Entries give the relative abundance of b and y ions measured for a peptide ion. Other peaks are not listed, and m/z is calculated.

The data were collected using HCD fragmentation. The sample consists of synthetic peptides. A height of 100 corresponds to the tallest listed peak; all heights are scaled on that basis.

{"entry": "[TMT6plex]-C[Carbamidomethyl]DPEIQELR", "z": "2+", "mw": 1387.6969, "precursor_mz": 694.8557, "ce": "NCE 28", "peak_list": {"175.119": [17.0, "y1"], "288.203": [38.0, "y2"], "390.201": [8.0, "b1"], "417.246": [1.0, "y3"], "505.228": [100.0, "b2"], "545.304": [2.0, "y4"], "658.388": [11.0, "y5"], "731.323": [14.0, "b4"], "844.407": [7.0, "b5"], "884.484": [58.0, "y7"], "972.466": [3.0, "b6"], "999.511": [3.0, "y8"], "1101.508": [11.0, "b7"], "1214.592": [3.0, "b8"]}}

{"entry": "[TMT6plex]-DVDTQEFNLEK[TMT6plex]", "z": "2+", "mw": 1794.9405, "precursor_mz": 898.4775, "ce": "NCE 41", "peak_list": {"345.197": [94.0, "b1"], "376.276": [49.0, "y1"], "444.266": [25.0, "b2"], "505.318": [25.0, "y2"], "559.292": [100.0, "b3"], "618.402": [17.0, "y3"], "660.340": [20.0, "b4"], "732.445": [15.0, "y4"], "788.399": [28.0, "b5"], "879.514": [13.0, "y5"], "917.441": [37.0, "b6"], "1008.556": [7.0, "y6"], "1064.510": [11.0, "b7"], "1136.615": [2.0, "y7"], "1178.553": [15.0, "b8"], "1237.663": [5.0, "y8"], "1291.637": [3.0, "b9"], "1352.690": [1.0, "y9"], "1420.679": [2.0, "b10"], "1451.758": [1.0, "y10"]}}

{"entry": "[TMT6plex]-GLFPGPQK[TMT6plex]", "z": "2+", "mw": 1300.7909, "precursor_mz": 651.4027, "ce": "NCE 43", "peak_list": {"287.192": [62.0, "b1"], "329.708": [5.0, "y4++"], "376.276": [49.0, "y1"], "378.234": [9.0, "y5++"], "400.276": [97.0, "b2"], "504.334": [8.0, "y2"], "547.344": [59.0, "b3"], "601.387": [39.0, "y3"], "658.409": [33.0, "y4"], "701.418": [12.0, "b5"], "755.461": [100.0, "y5"], "902.530": [10.0, "y6"]}}

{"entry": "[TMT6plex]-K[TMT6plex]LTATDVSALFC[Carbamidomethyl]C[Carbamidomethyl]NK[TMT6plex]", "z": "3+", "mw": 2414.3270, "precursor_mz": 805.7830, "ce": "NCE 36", "peak_list": {"294.218": [3.0, "b1++"], "325.678": [1.0, "y3++"], "350.760": [3.0, "b2++"], "376.276": [22.0, "y1"], "401.284": [7.0, "b3++"], "405.694": [7.0, "y4++"], "436.802": [7.0, "b4++"], "479.228": [2.0, "y5++"], "487.326": [6.0, "b5++"], "490.319": [18.0, "y2"], "544.839": [100.0, "b6++"], "587.428": [7.0, "b1"], "594.374": [33.0, "b7++"], "637.890": [63.0, "b8++"], "650.349": [29.0, "y3"], "673.408": [49.0, "b9++"], "700.512": [2.0, "b2"], "729.950": [17.0, "b10++"], "801.560": [2.0, "b3"], "803.484": [3.0, "b11++"], "810.380": [42.0, "y4"], "883.500": [1.0, "b12++"], "957.448": [43.0, "y5"], "973.645": [2.0, "b5"], "1070.532": [14.0, "y6"], "1088.672": [15.0, "b6"], "1141.570": [7.0, "y7"], "1187.740": [5.0, "b7"], "1228.602": [10.0, "y8"], "1274.772": [6.0, "b8"], "1327.670": [4.0, "y9"], "1345.809": [6.0, "b9"], "1442.697": [1.0, "y10"], "1458.893": [4.0, "b10"], "1605.962": [1.0, "b11"]}}

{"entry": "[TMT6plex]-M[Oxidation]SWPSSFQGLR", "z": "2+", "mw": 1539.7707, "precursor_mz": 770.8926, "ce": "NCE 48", "peak_list": {"175.119": [100.0, "y1"], "288.203": [9.0, "y2"], "345.224": [17.0, "y3"], "377.206": [12.0, "b1"], "446.238": [4.0, "y8++"], "464.238": [9.0, "b2"], "473.283": [11.0, "y4"], "620.352": [15.0, "y5"], "650.317": [5.0, "b3"], "707.383": [13.0, "y6"], "794.416": [6.0, "y7"], "891.468": [16.0, "y8"], "1077.548": [14.0, "y9"], "1164.580": [6.0, "y10"]}}

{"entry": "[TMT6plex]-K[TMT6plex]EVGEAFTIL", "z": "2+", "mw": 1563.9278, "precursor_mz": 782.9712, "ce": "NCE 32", "peak_list": {"245.186": [8.0, "y2"], "346.234": [1.0, "y3"], "501.305": [22.0, "b5++"], "536.824": [36.0, "b6++"], "587.428": [2.0, "b1"], "610.358": [58.0, "b7++"], "660.882": [100.0, "b8++"], "716.471": [2.0, "b2"], "717.424": [22.0, "b9++"], "815.539": [1.0, "b3"], "1001.603": [3.0, "b5"], "1072.640": [4.0, "b6"], "1219.709": [4.0, "b7"], "1320.756": [2.0, "b8"]}}

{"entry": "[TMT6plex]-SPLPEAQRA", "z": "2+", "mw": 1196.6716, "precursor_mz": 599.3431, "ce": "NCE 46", "peak_list": {"246.156": [9.0, "y2"], "317.202": [62.0, "b1"], "336.177": [2.0, "y6++"], "374.215": [23.0, "y3"], "414.255": [7.0, "b2"], "445.252": [37.0, "y4"], "527.339": [100.0, "b3"], "574.294": [6.0, "y5"], "671.347": [34.0, "y6"], "753.434": [32.0, "b5"], "784.431": [6.0, "y7"], "824.472": [9.0, "b6"], "881.484": [32.0, "y8"]}}

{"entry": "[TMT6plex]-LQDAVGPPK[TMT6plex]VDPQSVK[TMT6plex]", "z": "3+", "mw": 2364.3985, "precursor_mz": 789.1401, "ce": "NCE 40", "peak_list": {"343.254": [30.0, "b1"], "376.276": [66.0, "y1"], "471.313": [14.0, "b2"], "475.344": [10.0, "y2"], "562.376": [17.0, "y3"], "586.340": [62.0, "b3"], "657.377": [41.0, "b4"], "682.919": [14.0, "b9++"], "690.435": [4.0, "y4"], "728.450": [10.0, "y9++"], "732.453": [7.0, "b10++"], "756.445": [26.0, "b5"], "776.977": [9.0, "y10++"], "787.488": [100.0, "y5"], "789.966": [38.0, "b11++"], "805.488": [10.0, "y11++"], "813.467": [27.0, "b6"], "890.540": [3.0, "y13++"], "902.514": [11.0, "y6"], "910.520": [3.0, "b7"], "1001.583": [4.0, "y7"], "1455.894": [4.0, "y9"]}}

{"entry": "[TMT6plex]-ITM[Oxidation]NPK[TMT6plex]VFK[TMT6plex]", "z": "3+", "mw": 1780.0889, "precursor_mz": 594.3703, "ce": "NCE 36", "peak_list": {"343.254": [58.3, "b1"], "376.276": [33.3, "y1"], "444.302": [25.0, "b2"], "523.344": [50.0, "y2"], "538.865": [100.0, "y5++"], "580.349": [8.3, "b6++"], "595.887": [25.0, "y6++"], "622.413": [33.3, "y3"], "705.380": [8.3, "b4"], "719.928": [16.7, "y8++"], "1076.723": [8.3, "y5"]}}

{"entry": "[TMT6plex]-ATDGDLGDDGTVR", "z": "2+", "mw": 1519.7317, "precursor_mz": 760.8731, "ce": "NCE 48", "peak_list": {"175.119": [80.0, "y1"], "274.187": [11.0, "y2"], "301.207": [33.0, "b1"], "375.235": [3.0, "y3"], "402.255": [11.0, "b2"], "432.257": [100.0, "y4"], "517.282": [38.0, "b3"], "547.283": [36.0, "y5"], "574.303": [10.0, "b4"], "662.310": [2.0, "y6"], "689.330": [73.0, "b5"], "719.332": [2.0, "y7"], "802.414": [5.0, "b6"], "832.416": [17.0, "y8"], "859.436": [3.0, "b7"], "974.463": [4.0, "b8"], "1004.464": [6.0, "y10"], "1089.490": [3.0, "b9"], "1146.511": [2.0, "b10"]}}

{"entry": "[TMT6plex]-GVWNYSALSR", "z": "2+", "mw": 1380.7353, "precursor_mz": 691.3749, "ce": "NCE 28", "peak_list": {"175.119": [100.0, "y1"], "262.151": [11.0, "y2"], "287.192": [46.0, "b1"], "375.235": [8.0, "y3"], "386.260": [95.0, "b2"], "446.272": [6.0, "y4"], "533.304": [20.0, "y5"], "572.339": [25.0, "b3"], "686.382": [66.0, "b4"], "696.367": [21.0, "y6"], "810.410": [26.0, "y7"], "849.446": [29.0, "b5"], "936.478": [25.0, "b6"], "996.490": [59.0, "y8"], "1007.515": [58.0, "b7"], "1095.558": [14.0, "y9"], "1120.599": [31.0, "b8"], "1207.631": [32.0, "b9"]}}

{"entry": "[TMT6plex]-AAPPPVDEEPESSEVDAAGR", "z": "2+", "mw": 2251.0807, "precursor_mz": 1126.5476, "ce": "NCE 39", "peak_list": {"175.119": [7.0, "y1"], "232.140": [3.0, "y2"], "301.207": [83.0, "b1"], "303.178": [4.0, "y3"], "372.244": [100.0, "b2"], "374.215": [72.0, "y4"], "469.297": [17.0, "b3"], "489.242": [6.0, "y5"], "559.260": [1.0, "y11++"], "588.310": [10.0, "y6"], "717.353": [3.0, "y7"], "762.471": [2.0, "b6"], "804.385": [4.0, "y8"], "843.876": [3.0, "y16++"], "877.498": [5.0, "b7"], "891.417": [14.0, "y9"], "892.403": [37.0, "y17++"], "940.929": [11.0, "y18++"], "1006.541": [2.0, "b8"], "1020.459": [2.0, "y10"], "1117.512": [40.0, "y11"], "1135.583": [5.0, "b9"], "1246.555": [8.0, "y12"], "1375.597": [19.0, "y13"], "1490.624": [6.0, "y14"], "1589.693": [2.0, "y15"], "1686.745": [7.0, "y16"], "1783.798": [5.0, "y17"], "1880.851": [5.0, "y18"]}}

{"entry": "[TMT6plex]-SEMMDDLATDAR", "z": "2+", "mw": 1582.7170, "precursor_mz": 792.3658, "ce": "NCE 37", "peak_list": {"175.119": [23.0, "y1"], "246.156": [100.0, "y2"], "317.202": [9.0, "b1"], "361.183": [2.0, "y3"], "446.245": [17.0, "b2"], "462.231": [2.0, "y4"], "533.268": [3.0, "y5"], "577.285": [14.0, "b3"], "646.352": [25.0, "y6"], "708.326": [8.0, "b4"], "761.379": [15.0, "y7"], "823.353": [16.0, "b5"], "876.406": [3.0, "y8"], "938.380": [49.0, "b6"], "1007.446": [4.0, "y9"], "1051.464": [10.0, "b7"], "1122.501": [6.0, "b8"], "1138.487": [6.0, "y10"], "1223.549": [2.0, "b9"], "1267.529": [3.0, "y11"], "1338.575": [12.0, "b10"], "1409.613": [3.0, "b11"]}}

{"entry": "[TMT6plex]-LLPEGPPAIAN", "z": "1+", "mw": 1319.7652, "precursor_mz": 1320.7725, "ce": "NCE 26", "peak_list": {"343.254": [8.0, "b1"], "456.338": [44.0, "b2"], "582.325": [28.0, "y6"], "639.346": [8.0, "y7"], "682.434": [45.0, "b4"], "739.455": [47.0, "b5"], "836.508": [13.0, "b6"], "865.441": [100.0, "y9"], "978.525": [27.0, "y10"], "1004.598": [28.0, "b8"], "1117.682": [74.0, "b9"], "1188.719": [84.0, "b10"]}}